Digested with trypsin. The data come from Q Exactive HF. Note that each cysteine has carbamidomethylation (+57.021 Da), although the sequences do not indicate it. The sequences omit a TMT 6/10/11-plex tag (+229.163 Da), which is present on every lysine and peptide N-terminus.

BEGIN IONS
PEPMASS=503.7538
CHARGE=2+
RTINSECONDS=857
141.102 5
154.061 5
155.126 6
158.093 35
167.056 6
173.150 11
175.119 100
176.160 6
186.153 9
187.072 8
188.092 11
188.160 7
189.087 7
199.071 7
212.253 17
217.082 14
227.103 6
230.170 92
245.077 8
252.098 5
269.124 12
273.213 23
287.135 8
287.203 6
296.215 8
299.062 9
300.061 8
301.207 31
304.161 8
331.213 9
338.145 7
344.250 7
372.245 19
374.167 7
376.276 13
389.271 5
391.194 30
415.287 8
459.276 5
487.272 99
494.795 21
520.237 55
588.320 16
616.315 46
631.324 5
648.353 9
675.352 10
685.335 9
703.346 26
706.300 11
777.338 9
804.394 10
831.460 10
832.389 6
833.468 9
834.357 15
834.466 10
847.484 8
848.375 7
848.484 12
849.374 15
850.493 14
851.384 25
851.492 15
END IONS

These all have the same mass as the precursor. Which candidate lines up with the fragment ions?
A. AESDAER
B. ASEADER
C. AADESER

C, sequence AADESER. How many b and y ions does each candidate match? 6 for A, 7 for B and 11 for C.

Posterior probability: 0.99
Peak labels:
175.119,y1
487.272,b3
230.170,tag ion
520.237,y4
616.315,b4
158.093,y1-NH3
301.207,b1
391.194,y3
703.346,b5
273.213,a1
372.245,b2
588.320,a4
217.082,int ES
706.300,y6
804.394,a6
675.352,a5
685.335,b5-H2O
287.135,y2-NH3
187.072,int AD
245.077,int DE
304.161,y2
374.167,y3-NH3
189.087,int ES-CO
199.071,int ES-H2O
344.250,a2
832.389,b6
459.276,a3